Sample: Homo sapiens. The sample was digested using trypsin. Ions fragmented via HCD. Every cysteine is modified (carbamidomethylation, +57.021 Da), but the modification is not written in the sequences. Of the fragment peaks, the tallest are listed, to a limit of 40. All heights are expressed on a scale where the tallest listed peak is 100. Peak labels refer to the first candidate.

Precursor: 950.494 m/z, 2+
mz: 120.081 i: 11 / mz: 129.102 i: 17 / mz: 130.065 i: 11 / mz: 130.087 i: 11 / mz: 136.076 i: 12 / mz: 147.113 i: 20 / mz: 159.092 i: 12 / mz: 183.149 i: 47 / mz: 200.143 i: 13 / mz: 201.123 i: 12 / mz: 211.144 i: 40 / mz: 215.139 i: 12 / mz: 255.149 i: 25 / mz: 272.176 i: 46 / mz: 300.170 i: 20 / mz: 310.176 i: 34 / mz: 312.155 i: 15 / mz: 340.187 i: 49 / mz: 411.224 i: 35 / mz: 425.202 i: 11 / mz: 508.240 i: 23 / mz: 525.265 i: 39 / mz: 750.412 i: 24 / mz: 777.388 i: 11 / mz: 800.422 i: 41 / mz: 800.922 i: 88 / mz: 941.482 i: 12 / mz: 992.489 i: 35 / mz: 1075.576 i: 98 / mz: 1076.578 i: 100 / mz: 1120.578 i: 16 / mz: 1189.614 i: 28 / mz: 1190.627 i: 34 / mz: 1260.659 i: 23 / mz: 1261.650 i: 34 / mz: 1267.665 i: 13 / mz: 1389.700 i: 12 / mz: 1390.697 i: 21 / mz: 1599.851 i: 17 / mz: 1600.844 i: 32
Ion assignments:
1076.578 y9 M+1
1075.576 y9
800.922 y14 2+
340.187 int. PLE
183.149 int. LP-CO
272.176 a2
211.144 int. LP
411.224 int. PLEA
1190.627 y10
1261.650 y11
1600.844 y14
750.412 y6
1390.697 y12
147.113 y1
300.170 b2
129.102 y1-H2O
159.092 Imm-W
941.482 prec-H2O 2+
201.123 int. VT
130.087 y1-NH3
120.081 Imm-F
Best hit: WLPLEAN[Deamidated]PEVTNQFLK (prob. 85%) / other (prob. 15%)
Formula: C89H134N20O26
Cleavages seen: 7 of 15
Protein: Ubiquitin carboxyl-terminal hydrolase isozyme L3 (UCHL3, P15374)
Residues: 6-21
Organism: Homo sapiens
Measured neutral mass: 1898.973 Da
Order taken from the database: W1-L2, P3-L4, P8-V10, T11-L15